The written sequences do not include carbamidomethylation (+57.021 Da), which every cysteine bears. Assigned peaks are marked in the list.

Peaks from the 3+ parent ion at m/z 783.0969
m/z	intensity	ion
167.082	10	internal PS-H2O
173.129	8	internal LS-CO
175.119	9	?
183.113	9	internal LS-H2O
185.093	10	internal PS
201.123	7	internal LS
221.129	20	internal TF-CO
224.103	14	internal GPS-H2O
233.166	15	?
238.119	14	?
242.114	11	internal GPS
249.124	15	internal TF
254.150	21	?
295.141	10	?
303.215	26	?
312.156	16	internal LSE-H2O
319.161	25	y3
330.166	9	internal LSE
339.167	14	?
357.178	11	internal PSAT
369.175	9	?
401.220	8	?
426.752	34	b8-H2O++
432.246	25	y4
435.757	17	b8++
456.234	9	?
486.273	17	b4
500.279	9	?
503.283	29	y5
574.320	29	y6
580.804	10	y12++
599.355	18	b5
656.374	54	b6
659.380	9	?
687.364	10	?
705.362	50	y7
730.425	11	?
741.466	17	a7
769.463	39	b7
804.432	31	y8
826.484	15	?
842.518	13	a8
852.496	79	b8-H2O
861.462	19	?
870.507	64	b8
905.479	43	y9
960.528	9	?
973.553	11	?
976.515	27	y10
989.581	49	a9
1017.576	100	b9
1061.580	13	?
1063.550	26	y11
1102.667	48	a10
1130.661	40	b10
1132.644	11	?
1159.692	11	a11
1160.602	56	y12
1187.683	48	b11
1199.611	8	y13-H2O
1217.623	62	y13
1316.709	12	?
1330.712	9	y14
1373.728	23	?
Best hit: RLSELGITFIGPSATVMAALGDK [99%]
Modifications: none
Molecular formula: C104H175N27O32S
Precursor error: +3.0 ppm
Backbone bonds with an ion: 17 of 22
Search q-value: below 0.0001
Order not shown by the fragments: R1-E4, G21-K23

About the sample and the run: Derived from Toxoplasma gondii RH. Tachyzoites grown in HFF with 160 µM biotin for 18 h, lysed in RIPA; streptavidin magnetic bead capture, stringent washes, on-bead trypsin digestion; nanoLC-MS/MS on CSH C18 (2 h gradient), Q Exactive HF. The sample: strain: RH; material: tachyzoites (purified from human foreskin fibroblasts); treatment: biotin 160 µM; time: 18 h; medium: D10 medium on human foreskin fibroblasts; extract: streptavidin pull-down of biotinylated proteins, on-bead trypsin digest. Proteolysis was carried out with trypsin.